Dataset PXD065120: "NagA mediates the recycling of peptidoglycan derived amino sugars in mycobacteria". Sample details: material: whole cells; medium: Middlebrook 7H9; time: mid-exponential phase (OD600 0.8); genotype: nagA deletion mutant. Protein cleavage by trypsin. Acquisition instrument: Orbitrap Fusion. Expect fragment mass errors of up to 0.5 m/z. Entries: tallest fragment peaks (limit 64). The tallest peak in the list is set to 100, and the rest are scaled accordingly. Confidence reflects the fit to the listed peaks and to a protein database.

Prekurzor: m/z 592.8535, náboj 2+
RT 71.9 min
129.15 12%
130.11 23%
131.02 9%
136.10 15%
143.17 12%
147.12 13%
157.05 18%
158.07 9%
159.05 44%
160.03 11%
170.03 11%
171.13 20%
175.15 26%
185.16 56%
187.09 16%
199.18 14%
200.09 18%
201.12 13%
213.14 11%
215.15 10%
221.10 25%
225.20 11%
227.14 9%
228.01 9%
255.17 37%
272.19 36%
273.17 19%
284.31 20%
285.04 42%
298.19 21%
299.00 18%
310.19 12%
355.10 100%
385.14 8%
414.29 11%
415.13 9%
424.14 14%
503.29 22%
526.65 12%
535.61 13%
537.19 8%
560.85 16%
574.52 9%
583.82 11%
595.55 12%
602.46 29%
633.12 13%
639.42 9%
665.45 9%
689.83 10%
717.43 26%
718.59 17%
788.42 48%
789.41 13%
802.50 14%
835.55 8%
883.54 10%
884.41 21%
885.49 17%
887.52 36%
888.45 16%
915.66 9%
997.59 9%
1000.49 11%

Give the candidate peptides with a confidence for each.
{"LAIVADVGSLAR": 0.99}

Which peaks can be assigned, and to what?
175.15 y1
503.29 y5
602.46 y6
717.43 y7
788.42 y8
887.52 y9
1000.49 y10
185.16 b2
298.19 b3
157.05 y1-H2O or a2
583.82 precursor-H2O 2+
789.41 y8 isotope
888.45 y9 isotope